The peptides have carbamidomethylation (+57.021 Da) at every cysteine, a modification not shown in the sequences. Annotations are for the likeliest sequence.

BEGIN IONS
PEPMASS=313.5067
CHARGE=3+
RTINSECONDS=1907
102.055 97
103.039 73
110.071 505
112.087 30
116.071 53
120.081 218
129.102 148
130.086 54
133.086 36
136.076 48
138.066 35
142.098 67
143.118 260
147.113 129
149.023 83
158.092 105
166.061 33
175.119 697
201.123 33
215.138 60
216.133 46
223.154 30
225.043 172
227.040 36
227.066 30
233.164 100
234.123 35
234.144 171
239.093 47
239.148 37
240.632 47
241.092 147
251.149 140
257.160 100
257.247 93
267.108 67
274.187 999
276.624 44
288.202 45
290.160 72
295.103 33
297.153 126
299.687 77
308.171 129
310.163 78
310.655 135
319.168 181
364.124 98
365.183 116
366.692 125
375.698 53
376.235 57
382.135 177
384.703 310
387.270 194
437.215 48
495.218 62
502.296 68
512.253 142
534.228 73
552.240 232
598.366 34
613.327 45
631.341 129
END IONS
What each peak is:
102.055 → immonium E
110.071 → immonium H
112.087 → immonium R-17
143.118 → a2
158.092 → y1-17
175.119 → y1
223.154 → internal LH-28
251.149 → internal LH
257.160 → y2-17
267.108 → internal HE
274.187 → y2
276.624 → b5^2
290.160 → b3-18
308.171 → b3
364.124 → internal HED-18
375.698 → y6-18^2
382.135 → internal HED
384.703 → y6^2
387.270 → y3
437.215 → b4
495.218 → internal LHED
502.296 → y4
534.228 → b5-18
552.240 → b5
613.327 → y5-18
631.341 → y5
Candidates:
  GLHEDLVR [very high]
PTMs: none; Theoretical neutral mass: 937.4981 Da; Precursor mass error: +0.2 ppm; Backbone bonds with an ion: 6 of 7; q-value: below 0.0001; Precursor neutral mass: 937.498 Da

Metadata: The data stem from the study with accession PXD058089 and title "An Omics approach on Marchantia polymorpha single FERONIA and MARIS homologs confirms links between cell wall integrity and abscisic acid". The sample derives from Marchantia polymorpha. Sample conditions: run type: fraction series; material: thallus with rhizoids; pooled conditions: Tak-1, Tak-2, Mpfer-1, Mpmri-1; extract: strong cation exchange fractionation; fraction: SCX fraction 8. Digestion was done with trypsin. MS instrument: Q Exactive Plus | fragmentation: HCD.